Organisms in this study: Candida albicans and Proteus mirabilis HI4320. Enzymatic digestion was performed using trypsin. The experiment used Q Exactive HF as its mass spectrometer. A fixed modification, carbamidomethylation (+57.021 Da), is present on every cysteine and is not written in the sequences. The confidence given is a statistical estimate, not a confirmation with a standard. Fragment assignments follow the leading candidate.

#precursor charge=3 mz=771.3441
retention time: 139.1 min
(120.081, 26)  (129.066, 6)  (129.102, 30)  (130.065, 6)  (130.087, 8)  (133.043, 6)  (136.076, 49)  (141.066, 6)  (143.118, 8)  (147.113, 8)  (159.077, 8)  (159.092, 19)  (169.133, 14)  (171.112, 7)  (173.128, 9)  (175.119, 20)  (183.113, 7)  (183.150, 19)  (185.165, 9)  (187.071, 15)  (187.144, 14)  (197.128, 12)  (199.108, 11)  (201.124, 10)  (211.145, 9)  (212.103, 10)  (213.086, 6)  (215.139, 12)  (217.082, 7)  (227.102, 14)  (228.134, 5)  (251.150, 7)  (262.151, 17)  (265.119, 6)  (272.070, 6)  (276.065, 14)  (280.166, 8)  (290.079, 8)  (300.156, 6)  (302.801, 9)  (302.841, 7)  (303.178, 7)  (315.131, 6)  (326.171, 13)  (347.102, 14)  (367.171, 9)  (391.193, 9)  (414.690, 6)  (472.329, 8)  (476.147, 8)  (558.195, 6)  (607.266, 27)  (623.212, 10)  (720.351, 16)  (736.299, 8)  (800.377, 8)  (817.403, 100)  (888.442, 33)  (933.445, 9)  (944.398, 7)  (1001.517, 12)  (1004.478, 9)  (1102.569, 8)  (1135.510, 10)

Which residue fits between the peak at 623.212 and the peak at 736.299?
A difference of 113.087 is observed; it matches leucine or isoleucine (L/I), residue mass 113.084.

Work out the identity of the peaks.
175.119 is y1; 262.151 is y2; 391.193 is y3; 607.266 is y5; 720.351 is y6; 817.403 is y7; 888.442 is y8; 1001.517 is y9; 1102.569 is y10; 187.071 is b2; 476.147 is b4; 623.212 is b5; 736.299 is b6; 800.377 is y7-NH3; 159.077 is a2; 315.131 is internal DAQ; 347.102 is internal CDA; 120.081 is imm F; 133.043 is imm C(cam)

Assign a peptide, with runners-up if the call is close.
ADECFICDAQTLAPLSEESR
Match confidence: confident, 99%
Lower-ranked matches: none

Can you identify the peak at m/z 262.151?
The signal at m/z 262.151 is annotated y2: the last 2 residues (SR), charge 1+.

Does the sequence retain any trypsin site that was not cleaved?
Zero.

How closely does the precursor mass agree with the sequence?
The computed m/z is 771.3438; the error is therefore +0.3 ppm.